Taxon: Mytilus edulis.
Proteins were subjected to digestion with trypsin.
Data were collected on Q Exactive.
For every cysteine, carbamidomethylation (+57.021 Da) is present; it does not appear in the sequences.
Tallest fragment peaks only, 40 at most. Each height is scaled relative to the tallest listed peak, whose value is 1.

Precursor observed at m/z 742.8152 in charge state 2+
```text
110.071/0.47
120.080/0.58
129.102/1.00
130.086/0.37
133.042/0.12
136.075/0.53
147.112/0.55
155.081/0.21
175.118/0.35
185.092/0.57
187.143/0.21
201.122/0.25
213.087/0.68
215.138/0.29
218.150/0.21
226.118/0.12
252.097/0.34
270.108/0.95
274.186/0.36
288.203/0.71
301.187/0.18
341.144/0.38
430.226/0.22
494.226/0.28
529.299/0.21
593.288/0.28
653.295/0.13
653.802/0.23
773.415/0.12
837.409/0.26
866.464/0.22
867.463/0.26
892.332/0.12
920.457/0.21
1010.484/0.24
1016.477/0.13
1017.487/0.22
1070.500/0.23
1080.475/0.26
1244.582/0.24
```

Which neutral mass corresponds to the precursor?
Neutral mass: 1483.616 Da; formula: (m/z − 1.00728) × 2.

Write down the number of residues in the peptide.
The peptide is 13 residues long.

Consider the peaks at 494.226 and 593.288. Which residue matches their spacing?
Gap: 99.062 | Match: valine (V) | Residue mass: 99.068

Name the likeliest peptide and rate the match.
{"DPGACM[Oxidation]MLVEM[Oxidation]AK": "95%"}

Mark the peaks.
mz,ion
129.102,y1-H2O
130.086,y1-NH3
133.042,imm(C(cam))
147.112,y1
185.092,a2
201.122,y2-NH3
213.087,b2
218.150,y2
226.118,PGA internal
252.097,b3-H2O
270.108,b3
301.187,y3-CH4SO
341.144,b4
430.226,y4-CH4SO
494.226,y4
529.299,y5-CH4SO
593.288,y5
773.415,y7-CH4SO
837.409,y7
892.332,b8
920.457,y8-CH4SO

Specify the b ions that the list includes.
b2, b3, b4 and b8.

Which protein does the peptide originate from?
methylmalonate-semialdehyde dehydrogenase (CoA acylating) (MEDL_13616, A0A8S3QX71), residues 198 to 210 (other genes whose proteins hold it: 1).